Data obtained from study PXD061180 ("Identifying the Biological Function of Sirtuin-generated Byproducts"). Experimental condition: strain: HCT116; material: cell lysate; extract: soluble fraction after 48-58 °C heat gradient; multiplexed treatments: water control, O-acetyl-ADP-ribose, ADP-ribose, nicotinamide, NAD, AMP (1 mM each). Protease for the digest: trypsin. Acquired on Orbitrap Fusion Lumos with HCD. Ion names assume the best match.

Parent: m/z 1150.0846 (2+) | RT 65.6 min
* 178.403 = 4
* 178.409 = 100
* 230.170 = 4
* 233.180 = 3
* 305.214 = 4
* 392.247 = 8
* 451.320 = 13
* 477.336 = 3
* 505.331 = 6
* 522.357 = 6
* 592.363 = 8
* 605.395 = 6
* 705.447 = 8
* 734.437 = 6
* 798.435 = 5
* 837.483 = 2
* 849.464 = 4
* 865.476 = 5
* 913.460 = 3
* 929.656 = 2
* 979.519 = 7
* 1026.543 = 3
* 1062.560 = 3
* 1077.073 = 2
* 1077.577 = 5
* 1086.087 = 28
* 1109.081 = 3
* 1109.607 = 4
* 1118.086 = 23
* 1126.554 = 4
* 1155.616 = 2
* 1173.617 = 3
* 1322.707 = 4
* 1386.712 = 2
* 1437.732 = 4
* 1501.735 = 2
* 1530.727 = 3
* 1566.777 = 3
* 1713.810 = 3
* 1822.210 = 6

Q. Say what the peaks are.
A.
ion	m/z
y1 +K(+304.21)	451.32
y2 +A	522.36
y4 +EM(+15.99)	798.44
y5 +D	913.46
y6 +L	1026.54
y7 +F	1173.62
b1 +(+304.21)-S	392.25
b2 +L	505.33
b3 +S	592.36
b4 +L	705.45
b5 +C(+57.02)	865.48
b6 +N	979.52
b7 +M(+15.99)	1126.55
b9 +FL	1386.71
b10 +D	1501.74
y3-CH4SO	605.40
y4-CH4SO	734.44
y5-CH4SO	849.46
y10-CH4SO	1530.73
b7-CH4SO	1062.56
b9-CH4SO	1322.71
b10-CH4SO	1437.73
b11-CH4SO	1566.78
b12-CH4SO	1713.81
a2	477.34
a5	837.48
precursor-CH4SO^2	1118.09
cleaved tag	305.21

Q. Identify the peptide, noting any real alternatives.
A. (+304.21)-SLSLC(+57.02)NM(+15.99)FLDEM(+15.99)AK(+304.21) (99%)

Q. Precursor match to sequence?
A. The calculated value is m/z 1150.0850, and the resulting error is -0.4 ppm.

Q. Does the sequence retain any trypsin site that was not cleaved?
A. The peptide contains none.